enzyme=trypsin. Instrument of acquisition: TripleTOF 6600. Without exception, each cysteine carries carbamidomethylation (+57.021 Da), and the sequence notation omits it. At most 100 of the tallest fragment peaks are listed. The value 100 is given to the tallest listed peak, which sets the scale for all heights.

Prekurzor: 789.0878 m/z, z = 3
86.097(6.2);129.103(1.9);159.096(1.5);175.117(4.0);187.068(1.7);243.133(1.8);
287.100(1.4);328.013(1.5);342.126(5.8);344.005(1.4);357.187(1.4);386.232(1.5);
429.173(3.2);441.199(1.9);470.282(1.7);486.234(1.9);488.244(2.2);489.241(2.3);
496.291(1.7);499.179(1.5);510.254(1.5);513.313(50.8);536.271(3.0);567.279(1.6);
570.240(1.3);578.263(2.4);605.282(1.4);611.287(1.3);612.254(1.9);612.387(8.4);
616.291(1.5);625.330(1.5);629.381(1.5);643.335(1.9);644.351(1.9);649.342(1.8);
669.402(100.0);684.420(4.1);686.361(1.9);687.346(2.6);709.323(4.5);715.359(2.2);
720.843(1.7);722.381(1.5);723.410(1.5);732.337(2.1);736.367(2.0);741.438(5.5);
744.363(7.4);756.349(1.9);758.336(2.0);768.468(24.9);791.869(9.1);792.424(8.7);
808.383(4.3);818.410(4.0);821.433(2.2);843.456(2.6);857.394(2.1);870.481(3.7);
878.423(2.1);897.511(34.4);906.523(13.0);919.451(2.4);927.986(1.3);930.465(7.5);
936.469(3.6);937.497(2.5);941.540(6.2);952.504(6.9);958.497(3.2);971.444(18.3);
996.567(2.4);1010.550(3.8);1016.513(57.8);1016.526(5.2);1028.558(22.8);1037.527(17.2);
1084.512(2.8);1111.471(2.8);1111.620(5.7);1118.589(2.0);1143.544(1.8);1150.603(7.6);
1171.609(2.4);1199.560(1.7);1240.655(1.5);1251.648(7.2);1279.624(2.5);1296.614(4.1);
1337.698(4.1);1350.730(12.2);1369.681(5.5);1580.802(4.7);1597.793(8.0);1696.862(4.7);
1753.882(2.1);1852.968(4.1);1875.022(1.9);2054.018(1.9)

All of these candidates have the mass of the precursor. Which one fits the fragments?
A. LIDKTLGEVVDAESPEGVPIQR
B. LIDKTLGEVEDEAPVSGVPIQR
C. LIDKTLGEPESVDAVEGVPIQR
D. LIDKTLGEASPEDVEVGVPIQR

LIDKTLGEASPEDVEVGVPIQR (D).

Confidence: almost certain
Ion assignments:
| m/z | ion |
|---|---|
| 86.097 | immonium L/I |
| 175.117 | y1 |
| 342.126 | internal PED |
| 441.199 | internal PEDV |
| 496.291 | y4-17 |
| 513.313 | y4 |
| 570.240 | internal PEDVE |
| 612.387 | y5 |
| 669.402 | y6 |
| 684.420 | b6 |
| 741.438 | b7 |
| 768.468 | y7 |
| 870.481 | b8 |
| 897.511 | y8 |
| 941.540 | b9 |
| 996.567 | y9 |
| 1010.550 | b10-18 |
| 1028.558 | b10 |
| 1111.620 | y10 |
| 1240.655 | y11 |
| 1337.698 | y12 |
| 1369.681 | b13 |
| 1597.793 | b15 |
| 1696.862 | b16 |
| 1753.882 | b17 |
| 1852.968 | b18 |